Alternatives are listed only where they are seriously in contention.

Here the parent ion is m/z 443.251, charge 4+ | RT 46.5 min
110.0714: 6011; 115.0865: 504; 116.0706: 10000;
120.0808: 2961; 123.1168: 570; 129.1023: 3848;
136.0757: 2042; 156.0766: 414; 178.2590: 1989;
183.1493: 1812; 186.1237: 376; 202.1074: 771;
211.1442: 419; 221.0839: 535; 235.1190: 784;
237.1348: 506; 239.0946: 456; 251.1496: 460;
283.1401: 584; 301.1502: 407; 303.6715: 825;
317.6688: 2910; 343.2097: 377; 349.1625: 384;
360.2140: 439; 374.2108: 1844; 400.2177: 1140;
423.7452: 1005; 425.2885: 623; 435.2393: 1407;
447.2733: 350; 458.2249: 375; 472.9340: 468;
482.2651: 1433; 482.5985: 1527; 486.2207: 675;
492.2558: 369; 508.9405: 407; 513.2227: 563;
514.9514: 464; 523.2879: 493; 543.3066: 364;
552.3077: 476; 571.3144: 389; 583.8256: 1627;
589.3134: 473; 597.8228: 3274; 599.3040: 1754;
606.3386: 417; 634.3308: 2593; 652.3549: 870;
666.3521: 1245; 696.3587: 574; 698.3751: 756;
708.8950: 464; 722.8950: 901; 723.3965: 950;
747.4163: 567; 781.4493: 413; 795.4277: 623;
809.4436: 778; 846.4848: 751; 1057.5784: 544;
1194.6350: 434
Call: DGKVPHIVPNHHLPLP
How sure: 99%
Alternatives: -
Formula: C82H128N24O20
Explained intensity: 61%
Bonds covered: 10 of 15
Explained peaks:
| m/z | ion |
|---|---|
| 116.07 | y1 |
| 110.07 | immonium H |
| 597.82 | b11²⁺ |
| 317.67 | b6²⁺ |
| 634.33 | b6 |
| 374.21 | b7²⁺ |
| 599.30 | internal PNHHL |
| 482.60 | b13³⁺ isotope |
| 482.27 | b13³⁺ |
| 666.35 | b12²⁺ |
| 400.22 | b4 |
| 423.75 | b8²⁺ |
| 723.40 | b13²⁺ isotope |
| 722.90 | b13²⁺ |
| 235.12 | internal PH |
| 846.48 | b8 |
| 486.22 | internal PNHH |
| 283.14 | b3-H2O |
| 696.36 | internal PNHHLP |
| 747.42 | b7 |
| 1057.58 | b10 |
| 552.31 | b15³⁺ |
| 589.31 | b11-NH3²⁺ |
| 251.15 | internal HI |
| 1194.64 | b11 |
| 211.14 | y2-H2O |
| 606.34 | a6 |
| 301.15 | b3 |
| 349.16 | internal PNH |
| 186.12 | internal GK |
| 447.27 | internal VPHI |

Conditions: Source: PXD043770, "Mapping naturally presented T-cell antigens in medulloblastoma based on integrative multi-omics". Sample from Homo sapiens. Recorded for this sample: material: brain tumor tissue; clinical group: medulloblastoma; extract: HLA class II immunoprecipitation (Tü39 and L243). The peptides went into the measurement without being digested by a protease. Measured on Orbitrap Fusion Lumos (HCD).